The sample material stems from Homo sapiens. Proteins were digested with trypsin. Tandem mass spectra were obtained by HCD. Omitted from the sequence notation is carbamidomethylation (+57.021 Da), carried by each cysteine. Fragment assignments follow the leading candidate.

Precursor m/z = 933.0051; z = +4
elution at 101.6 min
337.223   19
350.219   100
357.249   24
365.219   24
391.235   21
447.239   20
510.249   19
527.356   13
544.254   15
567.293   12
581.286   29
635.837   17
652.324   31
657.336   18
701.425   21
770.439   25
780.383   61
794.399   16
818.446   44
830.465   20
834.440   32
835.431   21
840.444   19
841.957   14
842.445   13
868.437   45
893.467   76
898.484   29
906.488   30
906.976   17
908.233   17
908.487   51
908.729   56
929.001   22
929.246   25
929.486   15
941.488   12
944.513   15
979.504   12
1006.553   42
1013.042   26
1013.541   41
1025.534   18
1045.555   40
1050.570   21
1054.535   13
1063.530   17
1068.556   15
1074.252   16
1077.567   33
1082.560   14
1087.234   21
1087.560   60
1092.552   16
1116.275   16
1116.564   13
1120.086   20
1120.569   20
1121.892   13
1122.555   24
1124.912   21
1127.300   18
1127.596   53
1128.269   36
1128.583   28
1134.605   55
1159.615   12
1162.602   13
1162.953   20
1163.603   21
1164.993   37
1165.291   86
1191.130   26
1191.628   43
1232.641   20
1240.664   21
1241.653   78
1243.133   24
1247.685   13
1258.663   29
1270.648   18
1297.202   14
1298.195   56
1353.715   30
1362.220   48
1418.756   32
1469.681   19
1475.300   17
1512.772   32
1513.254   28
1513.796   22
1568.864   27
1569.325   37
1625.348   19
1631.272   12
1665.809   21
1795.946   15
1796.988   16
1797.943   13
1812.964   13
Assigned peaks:
357.25 y3 +IPK
527.36 y5 +GI
944.51 y16²⁺
1013.04 y17²⁺ +H
1077.57 y18²⁺ +E
1191.13 y20²⁺ +NL
1241.65 y21²⁺ +T
1298.20 y22²⁺ +L
1362.22 y23²⁺ +Q
908.49 y23³⁺
1418.76 y24²⁺ +L
1475.30 y25²⁺ +L
908.23 y31⁴⁺
350.22 b3 +VHL
510.25 b4 +C
581.29 b5 +A
652.32 b6 +A
780.38 b7 +Q
893.47 b8 +L
447.24 b8²⁺
1006.55 b9 +L
1134.61 b10 +Q
1247.69 b11 +L
835.43 b21³⁺
1087.23 b28³⁺
1124.91 b29³⁺ +I
1162.60 b30³⁺ +I
1068.56 y18-H2O²⁺
1232.64 y21-H2O²⁺
1353.72 y23-NH3²⁺
1013.54 y17²⁺+i
1087.56 b28³⁺+i
1191.63 y20²⁺+i
Ranking: {"VHLCAAQLLQLTNLEHDVYERLTNLQEGIIPK": "99%"}
Mods: only the fixed ones; Monoisotopic mass: 3727.9720 Da; Matched intensity: 43%; Bonds covered: 19 of 31; Observed mass: 3727.991 Da; Order not fixed by the main ion series: H2-L3, N13-L14, D17-R21, L22-E27, P31-K32